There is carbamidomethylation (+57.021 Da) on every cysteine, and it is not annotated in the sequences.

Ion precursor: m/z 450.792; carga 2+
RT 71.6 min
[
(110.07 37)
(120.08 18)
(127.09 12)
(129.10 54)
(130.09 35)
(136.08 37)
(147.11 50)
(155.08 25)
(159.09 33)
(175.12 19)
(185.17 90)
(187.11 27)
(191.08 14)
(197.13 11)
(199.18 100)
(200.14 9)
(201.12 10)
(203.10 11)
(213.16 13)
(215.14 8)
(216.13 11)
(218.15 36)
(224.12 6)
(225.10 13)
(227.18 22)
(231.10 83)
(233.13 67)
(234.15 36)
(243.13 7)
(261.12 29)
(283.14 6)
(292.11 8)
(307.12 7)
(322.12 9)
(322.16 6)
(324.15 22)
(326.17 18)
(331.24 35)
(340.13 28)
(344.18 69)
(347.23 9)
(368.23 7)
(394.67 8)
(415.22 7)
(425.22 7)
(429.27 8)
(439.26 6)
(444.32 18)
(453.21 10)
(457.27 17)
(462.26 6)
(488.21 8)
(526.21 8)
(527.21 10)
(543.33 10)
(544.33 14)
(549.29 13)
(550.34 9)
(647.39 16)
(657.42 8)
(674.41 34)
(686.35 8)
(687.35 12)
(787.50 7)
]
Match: IITEILAK [confident]
Elemental formula: C42H77N9O12
Monoisotopic mass: 899.5692 Da
Bond coverage: 6 of 7
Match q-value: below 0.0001
From protein: tRNA uridine 5-carboxymethylaminomethyl modification enzyme MnmG 2 (mnmG2, Q8RI88)
Location: 479-486
Measured neutral mass: 899.569 Da
Peak labels: a2 = 199.18; int. ITE = 344.18; y1-H2O = 129.10; y1 = 147.11; y2 = 218.15; y1-NH3 = 130.09; y3 = 331.24; y6 = 674.41; b2 = 227.18; y4 = 444.32; int. ITE-H2O = 326.17; b4 = 457.27; y2-NH3 = 201.12; y2-H2O = 200.14; a4 = 429.27; y7 = 787.50; b4-H2O = 439.26

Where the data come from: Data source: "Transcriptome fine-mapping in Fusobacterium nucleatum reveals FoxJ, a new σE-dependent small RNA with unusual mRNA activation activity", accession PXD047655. The sample originates from Fusobacterium nucleatum subsp. nucleatum ATCC 23726. The sample: strain: ATCC 23726; material: cells; genome: NZ_CP028109.1. Peptides were produced with trypsin as the protease. Instrument: Orbitrap Fusion, HCD.